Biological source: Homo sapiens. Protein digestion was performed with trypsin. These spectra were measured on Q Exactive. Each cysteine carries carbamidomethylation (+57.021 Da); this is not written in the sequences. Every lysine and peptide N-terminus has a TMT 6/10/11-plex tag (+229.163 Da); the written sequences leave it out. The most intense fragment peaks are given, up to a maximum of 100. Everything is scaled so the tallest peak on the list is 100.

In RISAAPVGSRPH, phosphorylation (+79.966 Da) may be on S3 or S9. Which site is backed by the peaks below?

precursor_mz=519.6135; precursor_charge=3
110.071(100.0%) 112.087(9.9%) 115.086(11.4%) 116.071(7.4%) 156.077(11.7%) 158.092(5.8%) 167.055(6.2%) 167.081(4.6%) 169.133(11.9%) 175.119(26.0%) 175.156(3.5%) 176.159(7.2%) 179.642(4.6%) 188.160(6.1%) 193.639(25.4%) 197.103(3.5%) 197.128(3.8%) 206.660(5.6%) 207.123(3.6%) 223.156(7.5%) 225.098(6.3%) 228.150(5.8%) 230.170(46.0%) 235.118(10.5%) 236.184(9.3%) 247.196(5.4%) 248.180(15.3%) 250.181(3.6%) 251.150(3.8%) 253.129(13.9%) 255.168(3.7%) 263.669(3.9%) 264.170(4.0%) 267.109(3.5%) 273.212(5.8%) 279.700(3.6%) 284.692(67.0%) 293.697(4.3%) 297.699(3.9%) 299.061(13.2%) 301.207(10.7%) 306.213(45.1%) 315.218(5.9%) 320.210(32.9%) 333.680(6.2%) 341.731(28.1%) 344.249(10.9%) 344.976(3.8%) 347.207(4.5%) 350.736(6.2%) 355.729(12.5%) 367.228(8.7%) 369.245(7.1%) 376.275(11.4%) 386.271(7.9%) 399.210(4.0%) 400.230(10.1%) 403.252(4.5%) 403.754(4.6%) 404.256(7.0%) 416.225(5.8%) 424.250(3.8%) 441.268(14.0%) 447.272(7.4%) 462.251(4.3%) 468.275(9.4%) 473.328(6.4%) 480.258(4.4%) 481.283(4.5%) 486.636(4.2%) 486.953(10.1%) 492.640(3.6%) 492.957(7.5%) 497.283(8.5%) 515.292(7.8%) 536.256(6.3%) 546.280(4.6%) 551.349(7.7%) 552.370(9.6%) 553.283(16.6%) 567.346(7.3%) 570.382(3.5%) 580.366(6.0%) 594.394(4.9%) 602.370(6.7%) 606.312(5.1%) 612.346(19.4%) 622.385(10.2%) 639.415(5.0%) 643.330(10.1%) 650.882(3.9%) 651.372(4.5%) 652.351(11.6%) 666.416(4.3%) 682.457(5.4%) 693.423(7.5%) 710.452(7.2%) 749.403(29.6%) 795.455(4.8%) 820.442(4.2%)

Putting the modification on S3 matches y5 at 553.283, y6 at 652.351 and y7 at 749.403; putting it on S9 does not. Localized to S3: RIS(ph)AAPVGSRPH.

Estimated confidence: firm
Peak labels: 110.071 H immonium, 112.087 R-NH3 immonium, 156.077 y1, 193.639 b1^2, 230.170 intact tag, 235.118 y2-H2O, 250.181 b2^2, 253.129 y2, 284.692 b3-H3PO4^2, 320.210 b4-H3PO4^2, 333.680 b3^2, 355.729 b5-H3PO4^2, 386.271 b1, 400.230 VGSR internal, 404.256 b6-H3PO4^2, 486.953 precursor-H3PO4^3, 497.283 PVGSR internal, 536.256 y5-NH3, 553.283 y5, 639.415 b4-H3PO4, 652.351 y6, 710.452 b5-H3PO4, 749.403 y7, 820.442 y8